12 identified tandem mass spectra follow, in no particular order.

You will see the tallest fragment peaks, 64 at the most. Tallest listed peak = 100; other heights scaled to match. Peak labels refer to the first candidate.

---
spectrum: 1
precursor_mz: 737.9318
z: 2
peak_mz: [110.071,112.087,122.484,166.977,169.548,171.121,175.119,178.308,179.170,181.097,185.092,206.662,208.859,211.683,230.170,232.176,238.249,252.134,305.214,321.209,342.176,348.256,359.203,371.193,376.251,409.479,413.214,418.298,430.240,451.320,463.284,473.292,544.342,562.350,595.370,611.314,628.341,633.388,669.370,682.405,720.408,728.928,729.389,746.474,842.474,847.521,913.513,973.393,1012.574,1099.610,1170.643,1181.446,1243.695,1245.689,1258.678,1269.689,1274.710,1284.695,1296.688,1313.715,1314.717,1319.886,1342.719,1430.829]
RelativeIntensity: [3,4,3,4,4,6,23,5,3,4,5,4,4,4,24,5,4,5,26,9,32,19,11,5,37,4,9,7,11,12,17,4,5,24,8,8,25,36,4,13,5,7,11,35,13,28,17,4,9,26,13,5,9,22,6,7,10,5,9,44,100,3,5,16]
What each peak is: 175.119 = y1 +R; 359.203 = y3 +PS; 430.240 = y4 +A; 628.341 = y6 +PT; 729.389 = y7 +T; 842.474 = y8 +L; 913.513 = y9 +A; 1012.574 = y10 +V; 1099.610 = y11 +S; 376.251 = b1 +(+304.21)-A; 463.284 = b2 +S; 562.350 = b3 +V; 633.388 = b4 +A; 746.474 = b5 +L; 847.521 = b6 +T; 342.176 = y3-17; 413.214 = y4-17; 611.314 = y6-17; 544.342 = b3-18; 348.256 = a1; 728.928 = parent-18^2; 185.092 = PS internal; 371.193 = TPTA internal; 112.087 = Imm-R-17; 305.214 = cleaved tag
Best hit: (+304.21)-ASVALTPTAPSR
Probability correct: 0.99
Mass error: +1.0 ppm
Explained intensity: 52%

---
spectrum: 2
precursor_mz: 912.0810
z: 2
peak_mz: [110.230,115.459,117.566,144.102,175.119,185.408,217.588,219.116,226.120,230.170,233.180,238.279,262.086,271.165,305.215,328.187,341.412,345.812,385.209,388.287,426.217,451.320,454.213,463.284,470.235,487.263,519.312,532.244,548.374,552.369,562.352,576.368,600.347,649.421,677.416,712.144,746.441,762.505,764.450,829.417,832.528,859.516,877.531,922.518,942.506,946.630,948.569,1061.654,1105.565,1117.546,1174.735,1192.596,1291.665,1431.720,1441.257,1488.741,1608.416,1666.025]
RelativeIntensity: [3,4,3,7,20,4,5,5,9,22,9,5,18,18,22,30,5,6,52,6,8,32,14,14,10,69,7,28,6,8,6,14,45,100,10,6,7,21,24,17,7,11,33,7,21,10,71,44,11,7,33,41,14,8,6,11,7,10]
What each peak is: 451.320 = y1 +K(+304.21); 552.369 = y2 +T; 649.421 = y3 +P; 762.505 = y4 +L; 946.630 = y6 +AL; 463.284 = b2 +(+304.21)-GT; 576.368 = b3 +L; 677.416 = b4 +T; 764.450 = b5 +S; 877.531 = b6 +L; 948.569 = b7 +A; 1061.654 = b8 +L; 1174.735 = b9 +L; 746.441 = b5-18; 859.516 = b6-18; 548.374 = a3; 305.215 = cleaved tag
Best hit: (+304.21)-GTLTSLALLPTK(+304.21)
Probability correct: 0.99
Mass error: +2.7 ppm
Explained intensity: 44%

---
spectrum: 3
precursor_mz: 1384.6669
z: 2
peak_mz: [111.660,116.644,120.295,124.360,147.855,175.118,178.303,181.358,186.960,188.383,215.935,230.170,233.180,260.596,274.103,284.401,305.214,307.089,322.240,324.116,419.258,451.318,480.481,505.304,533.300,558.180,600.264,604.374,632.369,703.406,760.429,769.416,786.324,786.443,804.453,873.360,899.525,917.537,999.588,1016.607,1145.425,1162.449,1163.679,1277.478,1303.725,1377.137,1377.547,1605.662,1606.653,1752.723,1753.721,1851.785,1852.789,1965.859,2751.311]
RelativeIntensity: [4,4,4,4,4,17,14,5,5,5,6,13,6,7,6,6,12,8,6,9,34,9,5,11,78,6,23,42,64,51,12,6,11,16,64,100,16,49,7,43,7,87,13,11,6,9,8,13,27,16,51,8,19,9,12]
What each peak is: 175.118 = y1 +R; 324.116 = y2 +C[+45.9877]; 600.264 = y4 +YI; 786.324 = y6 +GE; 873.360 = y7 +S; 1162.449 = y10 +SSD; 1277.478 = y11 +D; 1605.662 = y14 +TQV; 1752.723 = y15 +F; 1851.785 = y16 +V; 419.258 = b1 +[+304.2071]-N; 533.300 = b2 +N; 632.369 = b3 +V; 703.406 = b4 +A; 804.453 = b5 +T; 917.537 = b6 +L; 1016.607 = b7 +V; 1163.679 = b8 +F; 307.089 = y2-17; 1145.425 = y10-17; 786.443 = b5-18; 899.525 = b6-18; 999.588 = b7-17; 505.304 = a2; 604.374 = a3; 274.103 = SGE internal; 305.214 = cleaved tag
Best hit: [+304.2071]-NNVATLVFTQVDSSDSGEYIC[+45.9877]R
Probability correct: 0.90

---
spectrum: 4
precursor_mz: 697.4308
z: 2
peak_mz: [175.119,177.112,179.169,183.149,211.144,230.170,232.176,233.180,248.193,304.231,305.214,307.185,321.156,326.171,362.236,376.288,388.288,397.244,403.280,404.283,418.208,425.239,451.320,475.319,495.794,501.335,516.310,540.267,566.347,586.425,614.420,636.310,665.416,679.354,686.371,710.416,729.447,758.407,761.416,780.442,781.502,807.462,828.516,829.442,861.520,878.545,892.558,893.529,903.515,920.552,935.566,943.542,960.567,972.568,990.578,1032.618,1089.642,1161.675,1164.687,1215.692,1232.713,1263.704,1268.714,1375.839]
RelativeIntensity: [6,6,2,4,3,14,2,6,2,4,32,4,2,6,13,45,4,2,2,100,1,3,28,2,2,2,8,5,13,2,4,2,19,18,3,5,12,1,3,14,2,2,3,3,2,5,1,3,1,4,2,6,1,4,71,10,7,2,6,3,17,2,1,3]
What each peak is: 175.119 = y1 +R; 878.545 = y8; 935.566 = y9 +G; 1032.618 = y10 +P; 362.236 = b1 +(+304.21)-G; 516.310 = b3 +PG; 710.416 = b5 +PP; 807.462 = b6 +P; 920.552 = b7 +L; 861.520 = y8-17; 892.558 = a7; 305.214 = cleaved tag
Best hit: (+304.21)-GPGPPPLLVSR
Probability correct: 0.90
Mass error: +4.1 ppm
Explained intensity: 16%

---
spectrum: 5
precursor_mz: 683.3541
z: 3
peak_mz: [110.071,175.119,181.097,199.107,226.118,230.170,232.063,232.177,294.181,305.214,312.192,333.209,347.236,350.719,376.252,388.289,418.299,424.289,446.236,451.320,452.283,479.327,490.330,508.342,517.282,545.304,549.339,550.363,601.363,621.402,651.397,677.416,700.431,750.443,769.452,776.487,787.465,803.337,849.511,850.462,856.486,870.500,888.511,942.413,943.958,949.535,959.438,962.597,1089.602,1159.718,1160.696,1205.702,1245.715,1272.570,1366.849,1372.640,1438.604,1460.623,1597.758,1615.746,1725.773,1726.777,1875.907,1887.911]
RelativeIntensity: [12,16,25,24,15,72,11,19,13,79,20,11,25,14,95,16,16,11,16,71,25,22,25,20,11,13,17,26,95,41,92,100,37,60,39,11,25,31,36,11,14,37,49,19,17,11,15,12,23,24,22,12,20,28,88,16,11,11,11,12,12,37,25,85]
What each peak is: 451.320 = y1 +K[+304.2071]; 677.416 = y3 +PE; 776.487 = y4 +V; 1089.602 = y7 +PSE; 545.304 = y7^2; 1245.715 = y8 +R; 452.283 = b1 +[+304.2071]-F; 803.337 = b4 +C[+45.9877]SD; 959.438 = b5 +R; 1272.570 = b8 +PSE; 888.511 = y5-17; 942.413 = b5-17; 424.289 = a1; 305.214 = cleaved tag
Best hit: [+304.2071]-FC[+45.9877]SDRPSEVPEK[+304.2071]
Probability correct: 0.90

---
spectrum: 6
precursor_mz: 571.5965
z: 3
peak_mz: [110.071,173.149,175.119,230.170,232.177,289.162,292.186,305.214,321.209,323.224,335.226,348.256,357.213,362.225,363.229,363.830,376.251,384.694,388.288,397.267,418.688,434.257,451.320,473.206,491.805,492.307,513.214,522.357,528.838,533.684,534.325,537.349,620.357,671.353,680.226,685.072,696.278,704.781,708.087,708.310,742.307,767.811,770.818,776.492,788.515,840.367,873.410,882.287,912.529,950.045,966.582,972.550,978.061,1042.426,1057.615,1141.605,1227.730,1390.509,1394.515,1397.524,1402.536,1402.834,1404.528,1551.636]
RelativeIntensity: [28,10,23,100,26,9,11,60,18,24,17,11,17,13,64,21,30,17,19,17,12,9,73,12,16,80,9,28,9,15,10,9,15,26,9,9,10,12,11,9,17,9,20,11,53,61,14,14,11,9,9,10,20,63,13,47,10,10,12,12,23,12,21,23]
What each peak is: 451.320 = y1 +K[+304.2071]; 522.357 = y2 +A; 671.353 = y3 +C[+45.9877]; 873.410 = y5 +SD; 840.367 = b4; 1042.426 = b6 +SD; 708.310 = b3-17; 305.214 = cleaved tag
Best hit: [+304.2071]-C[+45.9877]RDDSDC[+45.9877]AK[+304.2071]
Probability correct: 0.90

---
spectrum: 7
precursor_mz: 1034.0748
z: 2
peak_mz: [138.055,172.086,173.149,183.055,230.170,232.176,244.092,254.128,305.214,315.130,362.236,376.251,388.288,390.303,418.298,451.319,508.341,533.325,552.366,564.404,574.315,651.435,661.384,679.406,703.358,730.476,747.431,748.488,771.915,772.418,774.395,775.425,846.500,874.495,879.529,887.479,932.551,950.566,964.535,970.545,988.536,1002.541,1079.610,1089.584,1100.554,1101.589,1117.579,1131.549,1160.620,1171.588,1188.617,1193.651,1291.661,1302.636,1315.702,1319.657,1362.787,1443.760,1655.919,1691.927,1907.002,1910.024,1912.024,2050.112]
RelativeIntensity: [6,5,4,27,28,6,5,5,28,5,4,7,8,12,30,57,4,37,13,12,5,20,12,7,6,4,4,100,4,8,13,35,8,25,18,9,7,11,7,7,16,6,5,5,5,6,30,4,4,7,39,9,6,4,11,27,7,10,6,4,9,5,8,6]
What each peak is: 451.319 = y1 +K(+304.21); 564.404 = y2 +L; 651.435 = y3 +S; 748.488 = y4 +P; 879.529 = y5 +M; 950.566 = y6 +A; 1079.610 = y7 +E; 1193.651 = y8 +N; 418.298 = b1 +(+304.21)-L; 533.325 = b2 +D; 661.384 = b3 +Q; 775.425 = b4 +N; 874.495 = b5 +V; 988.536 = b6 +N; 1117.579 = b7 +E; 1188.617 = b8 +A; 1319.657 = b9 +M; 730.476 = y4-18; 932.551 = y6-18; 1100.554 = b7-17; 1171.588 = b8-17; 1302.636 = b9-17; 390.303 = a1; 747.431 = a4; 846.500 = a5; 1089.584 = a7; 1160.620 = a8; 1291.661 = a9; 244.092 = DQ internal; 315.130 = NEA internal; 305.214 = cleaved tag
Best hit: (+304.21)-LDQNVNEAMPSLK(+304.21)
Probability correct: 0.99
Mass error: +1.1 ppm
Explained intensity: 69%

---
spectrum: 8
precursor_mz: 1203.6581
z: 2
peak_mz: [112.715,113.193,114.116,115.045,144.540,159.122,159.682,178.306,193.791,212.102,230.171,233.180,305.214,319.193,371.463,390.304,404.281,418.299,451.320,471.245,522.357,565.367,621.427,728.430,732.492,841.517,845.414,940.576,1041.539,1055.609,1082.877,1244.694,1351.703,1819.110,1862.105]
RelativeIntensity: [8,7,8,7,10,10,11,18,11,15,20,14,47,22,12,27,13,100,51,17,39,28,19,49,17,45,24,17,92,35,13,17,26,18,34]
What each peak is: 451.320 = y1 +K[+304.2071]; 845.414 = y5; 1041.539 = y7 +PV; 1351.703 = y10 +PNV; 418.299 = b1 +[+304.2071]-L; 565.367 = b2 +F; 728.430 = b3 +Y; 841.517 = b4 +L; 940.576 = b5 +V; 1055.609 = b6 +D; 390.304 = a1; 212.102 = PN internal; 305.214 = cleaved tag
Best hit: [+304.2071]-LFYLVDPNVPVGSC[+45.9877]TK[+304.2071]
Probability correct: 0.90

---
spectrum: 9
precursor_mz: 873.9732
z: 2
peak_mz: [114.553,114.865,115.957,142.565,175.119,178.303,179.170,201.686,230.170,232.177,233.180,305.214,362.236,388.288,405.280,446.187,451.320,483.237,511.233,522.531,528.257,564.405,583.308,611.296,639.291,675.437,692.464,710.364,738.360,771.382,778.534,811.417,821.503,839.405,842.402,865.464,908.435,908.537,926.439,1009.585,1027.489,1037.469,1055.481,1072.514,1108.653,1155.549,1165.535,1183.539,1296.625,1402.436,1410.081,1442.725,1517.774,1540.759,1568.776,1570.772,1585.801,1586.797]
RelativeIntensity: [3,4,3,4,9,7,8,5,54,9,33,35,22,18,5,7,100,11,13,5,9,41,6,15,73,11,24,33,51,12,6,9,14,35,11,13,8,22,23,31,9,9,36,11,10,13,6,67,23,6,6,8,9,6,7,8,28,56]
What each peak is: 451.320 = y1 +K[+304.2071]; 564.405 = y2 +I; 692.464 = y3 +Q; 821.503 = y4 +E; 908.537 = y5 +S; 1009.585 = y6 +T; 1108.653 = y7 +V; 362.236 = b1 +[+304.2071]-G; 511.233 = b2 +C[+45.9877]; 639.291 = b3 +Q; 738.360 = b4 +V; 839.405 = b5 +T; 926.439 = b6 +S; 1055.481 = b7 +E; 1183.539 = b8 +Q; 1296.625 = b9 +I; 675.437 = y3-17; 908.435 = b6-18; 1037.469 = b7-18; 1165.535 = b8-18; 483.237 = a2; 611.296 = a3; 710.364 = a4; 811.417 = a5; 1027.489 = a7; 1155.549 = a8; 865.464 = parent-17^2; 446.187 = TSEQ internal; 305.214 = cleaved tag
Best hit: [+304.2071]-GC[+45.9877]QVTSEQIK[+304.2071]
Probability correct: 0.90

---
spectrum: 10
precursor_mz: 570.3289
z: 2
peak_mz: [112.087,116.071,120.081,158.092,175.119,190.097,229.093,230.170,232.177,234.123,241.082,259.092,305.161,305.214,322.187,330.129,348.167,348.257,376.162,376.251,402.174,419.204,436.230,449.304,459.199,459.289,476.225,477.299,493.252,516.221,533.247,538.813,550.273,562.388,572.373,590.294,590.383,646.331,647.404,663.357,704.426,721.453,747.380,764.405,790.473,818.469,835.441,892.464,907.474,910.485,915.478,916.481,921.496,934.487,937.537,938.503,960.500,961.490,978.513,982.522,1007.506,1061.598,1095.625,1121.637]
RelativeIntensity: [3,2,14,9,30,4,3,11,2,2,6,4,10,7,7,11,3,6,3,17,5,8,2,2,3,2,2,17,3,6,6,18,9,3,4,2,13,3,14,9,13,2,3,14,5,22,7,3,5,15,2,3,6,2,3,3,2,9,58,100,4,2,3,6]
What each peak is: 175.119 = y1 +R; 322.187 = y2 +F; 436.230 = y3 +N; 493.252 = y4 +G; 550.273 = y5 +G; 663.357 = y6 +L; 764.405 = y7 +T; 376.251 = b1 +(+304.21)-A; 477.299 = b2 +T; 590.383 = b3 +L; 647.404 = b4 +G; 704.426 = b5 +G; 818.469 = b6 +N; 158.092 = y1-17; 305.161 = y2-17; 419.204 = y3-17; 476.225 = y4-17; 533.247 = y5-17; 646.331 = y6-17; 747.380 = y7-17; 459.289 = b2-18; 572.373 = b3-18; 348.257 = a1; 449.304 = a2; 562.388 = a3; 790.473 = a6; 229.093 = GGN internal; 376.162 = GGNF internal; 112.087 = Imm-R-17; 120.081 = Imm-F; 305.214 = cleaved tag
Best hit: (+304.21)-ATLGGNFR
Probability correct: 0.99
Mass error: +1.1 ppm
Explained intensity: 46%

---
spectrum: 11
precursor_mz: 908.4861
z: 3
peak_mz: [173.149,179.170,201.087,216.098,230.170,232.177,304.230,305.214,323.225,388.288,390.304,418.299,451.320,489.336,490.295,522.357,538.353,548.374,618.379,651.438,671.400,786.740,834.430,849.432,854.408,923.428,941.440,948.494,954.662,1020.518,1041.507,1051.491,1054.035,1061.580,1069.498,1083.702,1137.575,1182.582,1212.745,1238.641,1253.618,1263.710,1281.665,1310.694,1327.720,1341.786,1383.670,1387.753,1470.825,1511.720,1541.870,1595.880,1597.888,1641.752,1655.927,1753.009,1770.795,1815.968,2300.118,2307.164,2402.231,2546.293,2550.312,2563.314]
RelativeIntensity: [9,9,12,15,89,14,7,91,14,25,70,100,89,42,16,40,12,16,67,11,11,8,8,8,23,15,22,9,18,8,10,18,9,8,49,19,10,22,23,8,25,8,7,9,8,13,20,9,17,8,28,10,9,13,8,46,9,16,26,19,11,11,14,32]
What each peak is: 451.320 = y1 +K[+304.2071]; 522.357 = y2 +A; 954.662 = y3 +K[+304.2071]; 1083.702 = y4 +E; 1212.745 = y5 +E; 1341.786 = y6 +E; 671.400 = y6^2; 1470.825 = y7 +E; 1541.870 = y8 +A; 418.299 = b1 +[+304.2071]-I; 489.336 = b2 +A; 618.379 = b3 +E; 854.408 = b5 +C[+45.9877]S; 941.440 = b6 +S; 1069.498 = b7 +Q; 1182.582 = b8 +L; 1253.618 = b9 +A; 923.428 = b6-18; 1051.491 = b7-18; 390.304 = a1; 1041.507 = a7; 201.087 = AE internal; 216.098 = SQ internal; 305.214 = cleaved tag
Best hit: [+304.2071]-IAEC[+45.9877]SSQLAEEEEK[+304.2071]AK[+304.2071]
Probability correct: 0.90

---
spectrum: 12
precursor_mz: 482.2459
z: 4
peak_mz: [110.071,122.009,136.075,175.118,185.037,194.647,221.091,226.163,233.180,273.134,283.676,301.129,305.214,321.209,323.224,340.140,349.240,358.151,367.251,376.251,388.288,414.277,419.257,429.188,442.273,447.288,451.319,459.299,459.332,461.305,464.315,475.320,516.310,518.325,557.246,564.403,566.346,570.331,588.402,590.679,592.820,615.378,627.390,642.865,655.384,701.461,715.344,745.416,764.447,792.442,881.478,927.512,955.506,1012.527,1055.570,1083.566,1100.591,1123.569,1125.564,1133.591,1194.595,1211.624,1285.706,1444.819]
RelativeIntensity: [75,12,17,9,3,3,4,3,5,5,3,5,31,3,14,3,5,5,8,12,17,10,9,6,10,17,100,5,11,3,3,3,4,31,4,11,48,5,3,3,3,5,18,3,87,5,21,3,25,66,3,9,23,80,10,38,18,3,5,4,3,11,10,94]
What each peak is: 451.319 = y1 +K[+304.2071]; 226.163 = y1^2; 566.346 = y2 +D; 283.676 = y2^2; 715.344 = y3 +C[+45.9877]; 376.251 = b1 +[+304.2071]-A; 447.288 = b2 +A; 518.325 = b3 +A; 655.384 = b4 +H; 792.442 = b5 +H; 955.506 = b6 +Y; 1012.527 = b7 +G; 1083.566 = b8 +A; 1211.624 = b9 +Q; 1194.595 = b9-17; 627.390 = a4; 764.447 = a5; 927.512 = a6; 1055.570 = a8; 221.091 = YG internal; 273.134 = HY-28 internal; 301.129 = HY internal; 358.151 = HYG internal; 429.188 = HYGA internal; 110.071 = Imm-H; 136.075 = Imm-Y; 305.214 = cleaved tag
Best hit: [+304.2071]-AAAHHYGAQC[+45.9877]DK[+304.2071]
Probability correct: 0.90

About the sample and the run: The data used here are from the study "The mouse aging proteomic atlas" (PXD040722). Sample: Mus musculus. Proteolysis: trypsin. Measurements were performed with Orbitrap Fusion Lumos as the instrument.